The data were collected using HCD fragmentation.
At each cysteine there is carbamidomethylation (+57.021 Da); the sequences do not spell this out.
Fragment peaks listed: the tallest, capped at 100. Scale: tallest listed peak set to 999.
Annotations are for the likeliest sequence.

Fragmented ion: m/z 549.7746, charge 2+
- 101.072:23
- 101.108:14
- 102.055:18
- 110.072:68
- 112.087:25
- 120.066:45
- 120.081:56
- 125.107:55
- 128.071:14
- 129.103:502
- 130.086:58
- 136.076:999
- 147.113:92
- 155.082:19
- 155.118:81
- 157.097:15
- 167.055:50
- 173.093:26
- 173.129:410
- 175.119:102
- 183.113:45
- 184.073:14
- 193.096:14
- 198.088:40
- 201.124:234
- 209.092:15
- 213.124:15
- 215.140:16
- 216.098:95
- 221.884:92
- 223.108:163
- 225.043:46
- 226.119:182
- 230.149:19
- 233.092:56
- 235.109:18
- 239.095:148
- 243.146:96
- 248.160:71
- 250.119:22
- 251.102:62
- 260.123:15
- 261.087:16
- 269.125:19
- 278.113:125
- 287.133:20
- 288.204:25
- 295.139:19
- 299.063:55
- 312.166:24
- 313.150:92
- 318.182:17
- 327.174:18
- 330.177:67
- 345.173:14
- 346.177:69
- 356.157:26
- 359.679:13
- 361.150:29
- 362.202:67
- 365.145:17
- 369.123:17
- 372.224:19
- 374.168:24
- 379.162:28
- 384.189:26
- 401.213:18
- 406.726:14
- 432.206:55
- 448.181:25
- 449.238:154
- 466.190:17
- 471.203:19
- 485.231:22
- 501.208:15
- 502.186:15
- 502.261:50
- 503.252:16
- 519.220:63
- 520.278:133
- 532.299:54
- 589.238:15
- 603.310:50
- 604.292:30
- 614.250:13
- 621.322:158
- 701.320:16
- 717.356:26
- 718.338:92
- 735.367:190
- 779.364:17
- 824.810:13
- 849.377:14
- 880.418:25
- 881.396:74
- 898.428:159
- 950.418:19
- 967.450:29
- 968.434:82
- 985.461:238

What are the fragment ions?
- y1, 120.066
- y2, 248.160
- y3, 362.202
- y4, 449.238
- y5, 520.278
- y6, 621.322
- y7, 735.367
- y8, 898.428
- y9, 985.461
- b2, 201.124
- y1-H2O, 102.055
- y2-H2O, 230.149
- y3-NH3, 345.173
- y4-NH3, 432.206
- y5-H2O, 502.261
- y5-NH3, 503.252
- y6-H2O, 603.310
- y6-NH3, 604.292
- y7-H2O, 717.356
- y7-NH3, 718.338
- y8-H2O, 880.418
- y8-NH3, 881.396
- y9-H2O, 967.450
- y9-NH3, 968.434
- b2-H2O, 183.113
- b3-H2O, 346.177
- a2, 173.129
- internal-TA-H2O, 155.082
- internal-TA, 173.093
- internal-NT-H2O, 198.088
- internal-NT, 216.098
- internal-SY-CO, 223.108
- internal-SY-H2O, 233.092
- internal-NK, 243.146
- internal-YN-CO, 250.119
- internal-SY, 251.102
- internal-TAS, 260.123
- internal-NTA-H2O, 269.125
- internal-YN, 278.113
- internal-NTA, 287.133
- internal-SNK-H2O, 312.166
- internal-SNK, 330.177
- internal-YNT-H2O, 361.150
- internal-SYN, 365.145
- internal-NTAS, 374.168
- internal-YNT, 379.162
- internal-ASNK, 401.213
- K immonium, 101.108
- Y immonium, 136.076

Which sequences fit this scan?
LSYNTASNKT
Match confidence: secure

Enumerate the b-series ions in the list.
b2.

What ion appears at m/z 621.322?
At m/z 621.322: y6, corresponding to the last 6 residues (TASNKT), charge 1+.